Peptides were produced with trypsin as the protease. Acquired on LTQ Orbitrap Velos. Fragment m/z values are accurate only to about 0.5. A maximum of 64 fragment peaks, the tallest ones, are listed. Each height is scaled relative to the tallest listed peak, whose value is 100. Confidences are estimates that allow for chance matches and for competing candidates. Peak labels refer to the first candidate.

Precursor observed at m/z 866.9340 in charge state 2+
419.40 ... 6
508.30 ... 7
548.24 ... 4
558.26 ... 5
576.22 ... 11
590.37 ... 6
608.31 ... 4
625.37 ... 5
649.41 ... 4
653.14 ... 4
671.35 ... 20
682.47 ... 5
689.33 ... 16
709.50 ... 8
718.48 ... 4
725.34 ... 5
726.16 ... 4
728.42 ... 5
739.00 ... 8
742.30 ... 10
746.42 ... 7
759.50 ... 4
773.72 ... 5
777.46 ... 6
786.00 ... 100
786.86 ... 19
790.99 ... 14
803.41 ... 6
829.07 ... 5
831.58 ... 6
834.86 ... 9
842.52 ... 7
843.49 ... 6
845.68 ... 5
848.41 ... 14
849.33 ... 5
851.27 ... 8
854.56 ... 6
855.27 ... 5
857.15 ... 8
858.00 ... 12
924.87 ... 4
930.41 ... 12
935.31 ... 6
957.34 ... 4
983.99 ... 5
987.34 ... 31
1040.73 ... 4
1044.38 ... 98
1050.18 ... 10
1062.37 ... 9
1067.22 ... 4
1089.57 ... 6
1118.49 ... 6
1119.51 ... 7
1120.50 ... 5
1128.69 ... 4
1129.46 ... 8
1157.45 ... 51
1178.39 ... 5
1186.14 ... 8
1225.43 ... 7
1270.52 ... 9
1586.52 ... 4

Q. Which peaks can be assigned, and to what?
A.
  508.30 y(4)
  671.35 y(5)
  742.30 y(6)
  930.41 y(8)
  987.34 y(9)
  1044.38 y(10)
  1157.45 y(11)
  1270.52 y(12)
  709.50 y(13)++
  773.72 y(14)++
  576.22 b(5)
  689.33 b(6)
  803.41 b(8)
  1062.37 b(11)
  1225.43 b(12)
  1586.52 b(15)
  725.34 y(6)-NH3
  855.27 y(7)-H2O
  558.26 b(5)-H2O
  548.24 a(5)
  858.00 prec-H2O++

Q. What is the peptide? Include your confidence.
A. {"VSEM(ox)IIGGGMAYTFLK": "99%"}

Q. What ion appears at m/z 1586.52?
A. The peak at m/z 1586.52 is assigned to b(15), which represents the first 15 residues (VSEMIIGGGMAYTFL), charge 1+.